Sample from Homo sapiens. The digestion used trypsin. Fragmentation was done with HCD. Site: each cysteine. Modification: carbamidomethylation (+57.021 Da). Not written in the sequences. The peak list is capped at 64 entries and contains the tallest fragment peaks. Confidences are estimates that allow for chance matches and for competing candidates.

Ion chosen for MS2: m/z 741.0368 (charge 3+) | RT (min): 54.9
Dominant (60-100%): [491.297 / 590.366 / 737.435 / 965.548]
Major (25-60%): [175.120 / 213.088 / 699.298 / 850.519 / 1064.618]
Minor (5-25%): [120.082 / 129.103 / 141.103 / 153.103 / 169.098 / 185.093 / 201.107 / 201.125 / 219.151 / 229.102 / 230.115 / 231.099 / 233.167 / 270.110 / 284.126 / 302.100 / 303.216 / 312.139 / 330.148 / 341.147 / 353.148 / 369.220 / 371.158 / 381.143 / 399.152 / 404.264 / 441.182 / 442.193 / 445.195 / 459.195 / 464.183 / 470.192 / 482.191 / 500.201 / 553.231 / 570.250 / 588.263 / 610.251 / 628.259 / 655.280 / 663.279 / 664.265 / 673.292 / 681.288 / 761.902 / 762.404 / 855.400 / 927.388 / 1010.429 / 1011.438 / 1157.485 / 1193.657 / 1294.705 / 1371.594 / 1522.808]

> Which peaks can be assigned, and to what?
y1 +R (175.120), y2 +K (303.216), y3 +T (404.264), y4 +S (491.297), y5 +V (590.366), y6 +F (737.435), y6^2+ (369.220), y7 +L (850.519), y8 +D (965.548), y9 +V (1064.618), y10 +E (1193.657), y11 +T (1294.705), y13 +PM (1522.808), y13^2+ (761.902), b2 +AP (169.098), b3 +D (284.126), b4 +G (341.147), b5 +E (470.192), b7 +TQ (699.298), b9 +PM (927.388), b11 +TE (1157.485), b6-H2O (553.231), b7-H2O (681.288), b10-H2O (1010.429), a2 (141.103), a5 (442.193), PD-CO internal (185.093), PM-CO internal (201.107), PD internal (213.088), PM internal (229.102), TQ internal (230.115), ET internal (231.099), PDG internal (270.110), DGE internal (302.100), PMT-H2O internal (312.139), PMT internal (330.148), PDGE internal (399.152), TEVD internal (445.195), PMTE internal (459.195), PDGET internal (500.201), PDGETQ internal (628.259), PMTEVD internal (673.292), imm. F (120.082), y13^2+ isotope (762.404), b10-H2O isotope (1011.438)

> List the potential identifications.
{"APDGETQPMTEVDLFVSTKR": 0.99}

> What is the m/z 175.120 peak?
The identity of the m/z 175.120 peak is y1: the last residue (R), charge 1+.

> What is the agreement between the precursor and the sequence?
Compared with the calculated m/z (741.0317), the error amounts to +6.9 ppm.

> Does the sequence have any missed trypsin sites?
1; cleavage was missed after K19.

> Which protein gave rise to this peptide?
Amyloid-beta A4 precursor protein-binding family A member 3 (APBA3, O96018), residues 255 to 274.